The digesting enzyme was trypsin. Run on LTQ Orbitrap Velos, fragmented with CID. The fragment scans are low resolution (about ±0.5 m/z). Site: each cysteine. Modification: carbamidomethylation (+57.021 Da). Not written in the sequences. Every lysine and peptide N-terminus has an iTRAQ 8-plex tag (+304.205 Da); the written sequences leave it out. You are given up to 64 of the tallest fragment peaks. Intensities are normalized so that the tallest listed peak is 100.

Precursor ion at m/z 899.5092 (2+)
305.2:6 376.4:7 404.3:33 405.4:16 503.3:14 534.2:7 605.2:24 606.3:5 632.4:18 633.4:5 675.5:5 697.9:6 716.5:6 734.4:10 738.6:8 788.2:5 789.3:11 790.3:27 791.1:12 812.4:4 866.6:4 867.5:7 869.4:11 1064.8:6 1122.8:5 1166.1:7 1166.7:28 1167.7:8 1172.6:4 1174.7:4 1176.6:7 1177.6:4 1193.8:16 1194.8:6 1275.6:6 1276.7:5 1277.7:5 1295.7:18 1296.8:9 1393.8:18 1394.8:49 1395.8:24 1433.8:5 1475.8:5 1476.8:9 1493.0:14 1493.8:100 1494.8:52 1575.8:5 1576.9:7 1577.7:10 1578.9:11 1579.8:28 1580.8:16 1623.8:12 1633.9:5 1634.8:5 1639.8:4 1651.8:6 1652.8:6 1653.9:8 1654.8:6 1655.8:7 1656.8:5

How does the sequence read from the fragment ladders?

At charge 2+, a precursor m/z of 899.5092 gives a neutral mass of 1797.004 Da.

Here is the y series, read from the C-terminus and starting from water plus a proton (19.018):
y(n) 534.2: +515.2 = a stretch of undetermined residues
y(n) 605.2: +71.0 = A
y(n) 734.4: +129.2 = E
y(n) 1166.7: +432.3 = K(+304.21)
y(n) 1295.7: +129.0 = E
y(n) 1394.8: +99.1 = V
MH+ - last y ion: 403.2 = V with the terminal +304.21

Beginning at a proton (1.007), read the b ions from the N-terminus:
b1 404.3: +403.3 = V with the terminal +304.21
b2 503.3: +99.0 = V
b3 632.4: +129.1 = E
b4 1064.8: +432.4 = K(+304.21)
b5 1193.8: +129.0 = E
b7 1393.8: +200.0 = a gap consistent with A + E, or L/I + S, or T + V
b9 1623.8: +230.0 = a gap consistent with D + D, or E + T, or M + V
From the final b ion to the whole peptide (MH+ minus water): 156.2 = R

The complement of y 534.2 lies 129.0 from b 1393.8: E

These singly charged ions give only part of the sequence: VVEKEAE[230.0 Da]R.

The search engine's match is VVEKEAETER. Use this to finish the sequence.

230.0 Da is TE, whose residues add up to 230.090.
Peptide mass: 1797.009 Da (calculated).

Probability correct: 99%
Fragment ions: a1 (376.4), b1 (404.3), b2 (503.3), y4 (534.2), y5 (605.2), y5 M+1 (606.3), b3 (632.4), b3 M+1 (633.4), y9++ (697.9), y6-H2O (716.5), y6 (734.4), b4 (1064.8), y7 (1166.7), y7 M+1 (1167.7), b5 (1193.8), b5 M+1 (1194.8), y8 (1295.7), y8 M+1 (1296.8), b7 (1393.8), y9 (1394.8), y9 M+1 (1395.8), b8-H2O (1476.8), b9 (1623.8)